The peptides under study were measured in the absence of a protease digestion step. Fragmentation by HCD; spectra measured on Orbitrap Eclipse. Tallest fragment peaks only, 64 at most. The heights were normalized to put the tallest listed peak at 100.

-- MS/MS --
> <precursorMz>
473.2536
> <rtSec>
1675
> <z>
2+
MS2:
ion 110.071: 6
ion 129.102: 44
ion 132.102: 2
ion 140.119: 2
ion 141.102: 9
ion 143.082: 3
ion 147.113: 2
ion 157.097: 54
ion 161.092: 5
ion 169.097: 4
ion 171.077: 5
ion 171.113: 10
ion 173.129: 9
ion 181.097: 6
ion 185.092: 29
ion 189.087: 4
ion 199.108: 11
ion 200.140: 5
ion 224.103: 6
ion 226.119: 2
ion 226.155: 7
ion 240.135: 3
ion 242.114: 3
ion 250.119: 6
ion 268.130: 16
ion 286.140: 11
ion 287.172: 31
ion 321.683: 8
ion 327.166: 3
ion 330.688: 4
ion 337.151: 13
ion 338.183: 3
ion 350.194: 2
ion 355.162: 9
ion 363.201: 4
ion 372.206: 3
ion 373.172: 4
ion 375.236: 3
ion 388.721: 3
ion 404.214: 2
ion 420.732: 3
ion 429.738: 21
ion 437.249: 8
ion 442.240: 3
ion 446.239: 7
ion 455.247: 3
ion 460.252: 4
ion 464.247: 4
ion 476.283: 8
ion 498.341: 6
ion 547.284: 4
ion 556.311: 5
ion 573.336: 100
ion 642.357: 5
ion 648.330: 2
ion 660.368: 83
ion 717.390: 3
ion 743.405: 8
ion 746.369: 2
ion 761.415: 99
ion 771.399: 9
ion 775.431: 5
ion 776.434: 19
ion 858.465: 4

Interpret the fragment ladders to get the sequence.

The precursor appears at m/z 473.2536 with charge 2+; its neutral mass is 944.493 Da.

y series, C-terminal residue first, counted from water plus a proton (19.018):
y1 132.102: +113.084 = L/I
y3 375.236: +243.134 = a mass that would fit D + K, or R + S
y4 476.283: +101.047 = T
y5 573.336: +97.053 = P
y6 660.368: +87.032 = S
y7 761.415: +101.047 = T
y8 858.465: +97.050 = P
Remaining mass between the last y ion and MH+: 87.03 = S

Beginning at a proton (1.007), read the b ions from the N-terminus:
b2 185.092: +184.085 = a mass that would fit P + S
b3 286.140: +101.048 = T
b4 373.172: +87.032 = S

Reading, N- to C-terminus: SPTSPT<gap 243.134>L (unresolved stretches are given as masses). Read L as L or I.

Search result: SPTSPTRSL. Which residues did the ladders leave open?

- RS: calculated 243.133, observed 243.134
Whole peptide: calculated 944.493 Da, measured 944.493.

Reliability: very strong, 99%
Peaks accounted for: 132.102 = y1; 375.236 = y3; 476.283 = y4; 573.336 = y5; 287.172 = y5(2+); 660.368 = y6; 330.688 = y6(2+); 761.415 = y7; 858.465 = y8; 429.738 = y8(2+); 185.092 = b2; 286.140 = b3; 373.172 = b4; 556.311 = y5-NH3; 642.357 = y6-H2O; 321.683 = y6-H2O(2+); 743.405 = y7-H2O; 372.206 = y7-H2O(2+); 420.732 = y8-H2O(2+); 268.130 = b3-H2O; 355.162 = b4-H2O; 157.097 = a2; 464.247 = prec-H2O(2+); 161.092 = int(TS-CO); 171.077 = int(TS-H2O); 171.113 = int(PT-CO); 181.097 = int(PT-H2O); 189.087 = int(TS); 199.108 = int(PT); 442.240 = int(SPTR)